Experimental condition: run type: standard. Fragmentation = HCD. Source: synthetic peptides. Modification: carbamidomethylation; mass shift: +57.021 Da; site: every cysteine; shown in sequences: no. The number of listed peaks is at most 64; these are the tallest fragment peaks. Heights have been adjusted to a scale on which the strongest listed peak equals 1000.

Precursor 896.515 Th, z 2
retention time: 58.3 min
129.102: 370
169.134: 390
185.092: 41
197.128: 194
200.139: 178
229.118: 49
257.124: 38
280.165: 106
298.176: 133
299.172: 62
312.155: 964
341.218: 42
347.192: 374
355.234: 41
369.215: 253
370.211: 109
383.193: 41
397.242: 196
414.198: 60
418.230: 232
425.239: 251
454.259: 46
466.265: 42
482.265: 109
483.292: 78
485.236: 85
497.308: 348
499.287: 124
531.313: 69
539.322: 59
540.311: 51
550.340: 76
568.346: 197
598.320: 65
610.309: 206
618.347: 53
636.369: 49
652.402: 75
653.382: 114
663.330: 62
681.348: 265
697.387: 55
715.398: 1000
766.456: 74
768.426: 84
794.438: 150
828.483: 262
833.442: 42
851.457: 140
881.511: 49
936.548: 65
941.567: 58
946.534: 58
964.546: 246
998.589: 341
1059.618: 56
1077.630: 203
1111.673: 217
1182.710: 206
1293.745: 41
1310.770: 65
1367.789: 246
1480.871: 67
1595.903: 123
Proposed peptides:
1. PVDLGQALGLLPSLAKAE (near certain, 99%)
Formula: C81H138N20O25; Backbone bonds with an ion: 14 of 17; Precursor neutral mass: 1791.015 Da; Stretches of unproven order: P1-V2, K16-E18
Peak annotations: a2 = 169.134, int PS = 185.092, b2 = 197.128, int AK = 200.139, int DL = 229.118, int GQA = 257.124, int LPS-18 = 280.165, int LPS = 298.176, int LGQ = 299.172, b3 = 312.155, y3 = 347.192, int ALGL = 355.234, int PSLA = 369.215, int LGQA = 370.211, a4 = 397.242, int DLGQ = 414.198, y4 = 418.230, b4 = 425.239, b5 = 482.265, int PSLAK = 497.308, y5 = 531.313, int PSLAKA = 568.346, y6 = 618.347, y7-18 = 697.387, y7 = 715.398, b8 = 794.438, y8 = 828.483, b9 = 851.457, a10 = 936.548, y9 = 941.567, b10-18 = 946.534, b10 = 964.546, y10 = 998.589, b11-18 = 1059.618, b11 = 1077.630, y11 = 1111.673, y12 = 1182.710, y13-17 = 1293.745, y13 = 1310.770, y14 = 1367.789, y15 = 1480.871, y16 = 1595.903